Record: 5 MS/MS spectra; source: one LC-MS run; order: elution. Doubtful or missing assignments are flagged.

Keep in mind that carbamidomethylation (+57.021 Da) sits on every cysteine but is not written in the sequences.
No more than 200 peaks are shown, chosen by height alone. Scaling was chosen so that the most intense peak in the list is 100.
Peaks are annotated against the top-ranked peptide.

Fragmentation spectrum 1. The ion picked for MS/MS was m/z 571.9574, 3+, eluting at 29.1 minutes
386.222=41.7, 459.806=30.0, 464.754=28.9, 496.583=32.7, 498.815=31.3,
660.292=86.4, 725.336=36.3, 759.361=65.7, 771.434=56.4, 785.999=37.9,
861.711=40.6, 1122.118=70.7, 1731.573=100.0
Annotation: 771.434 -> y7; 386.222 -> y7(2+); 660.292 -> b6; 759.361 -> b7
Peptide candidates:
1. KETEGDVPSPADVIEK (low)

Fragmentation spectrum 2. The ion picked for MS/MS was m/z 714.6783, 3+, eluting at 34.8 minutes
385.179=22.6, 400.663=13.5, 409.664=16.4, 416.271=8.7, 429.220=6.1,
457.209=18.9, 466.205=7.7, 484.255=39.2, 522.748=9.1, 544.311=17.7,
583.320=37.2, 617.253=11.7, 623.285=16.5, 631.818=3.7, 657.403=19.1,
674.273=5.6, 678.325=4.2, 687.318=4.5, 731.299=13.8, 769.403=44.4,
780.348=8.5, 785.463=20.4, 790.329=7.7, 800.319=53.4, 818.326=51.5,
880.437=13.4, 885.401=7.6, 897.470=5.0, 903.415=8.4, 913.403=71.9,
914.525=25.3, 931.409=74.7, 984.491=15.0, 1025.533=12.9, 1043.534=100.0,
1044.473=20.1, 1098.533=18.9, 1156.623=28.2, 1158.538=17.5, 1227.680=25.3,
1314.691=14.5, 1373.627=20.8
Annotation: no ion series assigned
Peptide candidates: not identified

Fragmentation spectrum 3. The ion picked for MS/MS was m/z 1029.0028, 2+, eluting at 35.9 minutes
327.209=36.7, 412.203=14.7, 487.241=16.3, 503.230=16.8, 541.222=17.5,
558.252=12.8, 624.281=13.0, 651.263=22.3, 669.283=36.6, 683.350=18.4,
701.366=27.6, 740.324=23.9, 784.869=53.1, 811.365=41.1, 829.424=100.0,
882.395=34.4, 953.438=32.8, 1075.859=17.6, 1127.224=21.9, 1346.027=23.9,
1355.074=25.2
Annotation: 327.209 -> b3; 487.241 -> b4; 701.366 -> b6; 829.424 -> b7; 683.350 -> b6-H2O; 503.230 -> internal-CTLQ; 541.222 -> internal-PANEE; 669.283 -> internal-PANEEQ
Peptide candidates:
1. NLVCTLQPANEEQAAAAVSA (low)

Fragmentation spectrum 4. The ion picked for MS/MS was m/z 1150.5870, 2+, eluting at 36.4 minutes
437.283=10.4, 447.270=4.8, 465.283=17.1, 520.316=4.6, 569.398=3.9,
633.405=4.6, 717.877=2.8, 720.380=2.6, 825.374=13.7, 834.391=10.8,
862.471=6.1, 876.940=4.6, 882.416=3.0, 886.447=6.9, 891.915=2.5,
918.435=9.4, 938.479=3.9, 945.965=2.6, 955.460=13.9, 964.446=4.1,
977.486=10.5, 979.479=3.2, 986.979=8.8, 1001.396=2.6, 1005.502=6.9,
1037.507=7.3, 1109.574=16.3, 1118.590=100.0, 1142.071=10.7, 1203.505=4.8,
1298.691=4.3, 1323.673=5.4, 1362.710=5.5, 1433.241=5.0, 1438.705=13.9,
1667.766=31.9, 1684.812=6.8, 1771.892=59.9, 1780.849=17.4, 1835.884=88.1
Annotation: no ion series assigned
Peptide candidates: no reliable match

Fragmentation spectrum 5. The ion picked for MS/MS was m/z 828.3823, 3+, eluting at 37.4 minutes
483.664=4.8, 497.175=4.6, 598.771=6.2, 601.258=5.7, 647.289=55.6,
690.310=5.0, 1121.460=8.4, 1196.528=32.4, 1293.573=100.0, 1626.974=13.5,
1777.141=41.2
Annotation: 1196.528 -> y10; 598.771 -> y10(2+); 1293.573 -> y11; 647.289 -> y11(2+); 690.310 -> b8; 601.258 -> internal-PPENY
Peptide candidates:
1. FNVGGSGAWVTNPPENYESWSGK (low)

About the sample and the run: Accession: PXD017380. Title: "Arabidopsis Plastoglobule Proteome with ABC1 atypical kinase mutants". Origin (species): Arabidopsis thaliana. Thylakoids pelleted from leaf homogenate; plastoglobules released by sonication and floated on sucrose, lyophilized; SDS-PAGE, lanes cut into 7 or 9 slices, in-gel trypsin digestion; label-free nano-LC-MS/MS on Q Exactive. Recorded for this sample: strain: Col-0; time: 2.5 weeks growth; medium: soil, 16 hour photoperiod. Proteins were proteolysed with trypsin. The spectra were recorded on Q Exactive.